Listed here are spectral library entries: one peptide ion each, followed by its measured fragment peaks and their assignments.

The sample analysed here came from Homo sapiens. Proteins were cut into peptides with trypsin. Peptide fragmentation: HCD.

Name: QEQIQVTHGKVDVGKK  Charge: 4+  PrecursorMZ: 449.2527
101.071	386	a1
102.055	227	immonium E
110.071	506	immonium H
129.066	221	?
129.102	999	y1-H2O
130.050	84	?
130.086	259	y1-NH3
133.043	85	?
136.075	413	?
147.113	390	y1
166.061	120	?
167.081	84	?
173.128	134	?
175.119	119	?
183.112	97	?
185.165	117	?
186.123	210	?
195.076	184	?
195.087	74	?
197.128	217	?
204.134	77	?
208.953	126	?
210.950	145	?
213.087	210	?
237.134	128	?
239.114	142	?
240.097	127	b2-H2O
241.082	253	b2-NH3
242.149	109	?
249.159	87	?
251.150	101	?
258.108	94	b2
262.150	89	?
320.918	171	?
322.916	108	?
332.229	82	y3
353.181	157	?
361.024	108	?
363.022	163	?
364.164	85	?
368.156	167	b3-H2O
369.139	253	b3-NH3
415.757	75	y8^2+
431.297	230	y4
432.885	189	?
481.239	115	b4-H2O
484.286	188	y9^2+
502.298	71	?
515.256	104	?
520.235	132	?
534.810	180	y10^2+
546.323	91	y5
558.297	116	?
562.222	77	?
584.344	203	y11^2+
586.292	328	?
609.298	88	b5-H2O
639.367	69	y12-H2O^2+
639.861	221	y12-NH3^2+
645.389	73	y6
648.375	70	y12^2+
649.278	192	?
687.324	148	?
830.509	134	y8
Conf.: 99%

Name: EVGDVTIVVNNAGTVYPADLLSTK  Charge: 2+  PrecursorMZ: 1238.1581
201.123	76	a2
211.109	68	b2-H2O
215.139	65	int(TI)
222.281	60	?
229.118	82	b2
248.160	71	y2
272.124	125	int(VGD)
284.125	104	int(PAD)
314.208	96	int(VTI)
326.172	61	?
335.193	219	y3
337.151	60	?
343.198	60	?
355.162	211	?
373.171	80	a4
383.155	232	b4-H2O
397.207	90	int(PADL)
401.167	207	b4
426.299	68	?
442.295	68	?
444.311	112	?
448.282	105	y4
454.230	159	?
458.293	92	?
460.306	81	?
468.245	128	?
472.240	95	a5
482.225	93	b5-H2O
484.201	93	?
486.256	63	?
500.233	142	b5
510.291	102	int(PADLL)
524.309	60	?
561.360	230	y5
565.263	269	?
567.314	91	?
583.274	285	b6-H2O
585.325	81	?
593.363	109	?
597.285	122	?
601.285	162	b6
609.361	114	?
611.372	341	?
625.357	78	?
627.367	142	?
676.388	114	y6
678.345	148	?
696.354	243	b7-H2O
714.367	142	b7
795.425	140	b8-H2O
813.435	114	b8
826.468	63	y8-H2O
844.477	999	y8
1007.541	575	y9
1106.610	149	y10
1207.651	94	y11
1264.680	300	y12
1335.719	155	y13
1449.763	150	y14
1563.806	283	y15
1662.870	266	y16
1761.937	242	y17
1848.916	112	?
1875.005	59	?
Conf.: 99%

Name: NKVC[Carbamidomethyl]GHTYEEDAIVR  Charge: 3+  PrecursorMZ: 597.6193
101.071	97	?
110.071	724	immonium H
129.066	248	?
129.102	999	?
130.086	78	?
133.043	100	immonium C(cam)
136.076	445	immonium Y
141.066	96	?
147.113	92	?
152.034	120	?
169.060	352	?
173.128	135	?
175.119	416	y1
184.108	136	?
185.092	74	?
186.087	434	?
187.144	232	?
198.123	87	?
209.092	382	?
213.087	273	?
215.139	74	?
226.118	374	b2-NH3
237.123	95	?
243.145	176	b2
249.098	102	?
266.124	124	?
267.108	84	?
274.187	81	y2
298.096	91	?
312.155	305	?
334.667	105	?
342.213	147	b3
348.666	102	b6^2+
355.118	79	int(C[Carbamidomethyl]GH)
383.228	78	?
399.189	81	b7^2+
411.223	142	?
422.214	132	?
458.307	257	y4
487.262	76	?
535.942	207	?
548.767	109	?
553.256	85	?
556.931	84	?
573.334	162	y5
585.299	83	?
591.949	106	precursor-NH3^3+
647.834	120	?
697.370	192	?
702.377	245	y6
716.318	101	y12-H2O^2+
725.319	154	y12^2+
725.825	166	y12^2+ M+1
734.332	149	?
754.884	99	?
765.854	130	y13-H2O^2+
774.858	237	y13^2+
803.409	593	?
831.419	327	y7
968.430	151	?
994.482	316	y8
1095.528	219	y9
1096.528	270	y9 M+1
1195.591	102	?
Conf.: 99%

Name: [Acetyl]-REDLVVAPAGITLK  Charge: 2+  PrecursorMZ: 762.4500
120.082	276	?
129.104	238	y1-H2O
130.087	223	y1-NH3
136.077	115	?
147.114	362	y1
149.025	173	?
169.099	102	int(AP)
169.135	388	?
177.104	94	?
187.146	86	?
195.090	70	?
197.130	351	?
199.120	73	b1
205.099	323	?
226.120	230	int(PAG)
254.153	79	int(GIT-H2O)
259.146	71	?
260.199	182	y2
272.163	71	int(GIT)
310.215	87	?
311.210	147	?
333.190	159	?
339.205	101	int(VAPA)
361.247	328	y3
364.154	84	?
392.149	159	?
413.230	110	b7^2+
422.245	143	?
426.167	87	b3-NH3
432.284	67	?
440.255	67	int(PAGIT)
443.193	517	b3
525.319	156	?
531.357	85	y5
539.253	106	b4-NH3
549.269	70	?
556.277	167	b4
638.327	80	?
655.346	346	b5
699.447	279	y7
726.424	151	a6
738.433	91	?
753.449	93	precursor-H2O^2+
754.416	597	b6
759.408	237	?
770.487	148	y8
797.469	125	?
825.454	999	b7
849.466	68	?
850.471	76	?
866.490	66	?
965.556	91	a9
993.548	168	b9
1050.566	606	b10
1081.701	76	y11
1135.659	295	a11
1163.651	158	b11
1220.698	90	?
1236.719	72	?
1237.710	75	?
1246.682	154	b12-H2O
1264.710	142	b12
1349.787	82	?
1378.798	66	?
Conf.: 99%

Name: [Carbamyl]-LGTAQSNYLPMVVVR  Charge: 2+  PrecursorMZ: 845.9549
101.071	131	immonium Q
102.056	121	?
110.072	172	?
120.081	261	?
129.102	517	a1
130.087	162	?
136.076	315	immonium Y
143.118	484	?
147.113	304	?
157.097	147	b1
157.134	78	?
159.077	68	int(GT)
160.079	81	?
175.119	336	y1
185.129	76	?
200.103	122	int(AQ)
201.123	111	?
212.103	113	?
213.087	77	?
214.119	116	b2
214.155	272	?
228.135	96	?
229.119	45	?
233.096	70	?
240.135	66	?
242.150	360	?
246.182	83	?
254.150	102	?
269.161	90	?
274.188	90	y2
297.156	275	b3-H2O
304.834	70	?
313.187	262	?
315.167	129	b3
368.193	169	b4-H2O
373.256	187	y3
386.205	82	b4
392.295	155	?
408.290	72	?
410.305	114	?
426.300	78	?
428.316	100	?
444.311	197	?
446.327	71	?
462.321	164	?
577.363	85	?
593.362	74	?
611.371	96	?
629.379	85	?
644.358	62	?
700.417	999	y6
813.504	302	y7
878.400	79	b8
976.567	286	y8
991.516	100	?
1060.519	81	?
1090.607	320	y9
1160.597	90	?
1177.639	558	y10
1179.630	104	?
1271.679	144	?
1288.675	82	y11-NH3
1305.693	295	y11
1376.734	103	y12
Conf.: 99%

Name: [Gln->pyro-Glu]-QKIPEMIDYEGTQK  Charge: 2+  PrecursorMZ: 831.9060
101.071	56	immonium Q
102.055	78	immonium E
129.102	576	y1-H2O
130.086	177	y1-NH3
136.075	113	immonium Y
147.113	310	y1
175.119	86	?
185.165	70	?
197.165	83	?
199.108	243	int(PE-CO)
201.123	75	?
222.123	267	b2-H2O
227.102	546	int(PE)
235.120	115	?
240.134	970	b2
243.134	65	?
258.145	66	y2-NH3
260.197	137	?
270.180	82	?
275.171	61	y2
299.063	93	?
325.223	206	a3
335.207	496	b3-H2O
337.185	70	?
353.218	999	b3
355.069	174	?
358.141	312	int(PEM)
376.218	61	y3
415.228	65	y4-H2O
433.240	260	y4
443.230	61	?
466.228	60	?
471.227	88	int(IPEM)
562.281	144	y5
563.266	120	?
579.314	101	b5
586.253	131	int(PEMID)
646.794	124	y11-H2O^2+
655.800	570	y11^2+
662.846	73	?
710.355	111	b6
712.344	61	y12^2+
720.357	170	?
725.347	366	y6
753.369	61	?
759.704	112	?
766.291	95	?
791.366	89	?
815.318	101	?
840.371	521	y7
878.360	72	?
941.470	206	?
953.459	316	y8
984.015	104	?
998.010	243	?
1040.546	78	?
1054.558	121	?
1084.497	516	y9
1096.520	62	?
1105.069	65	?
1119.076	391	?
1213.550	231	y10
1292.566	76	?
1310.591	917	y11
Conf.: 99%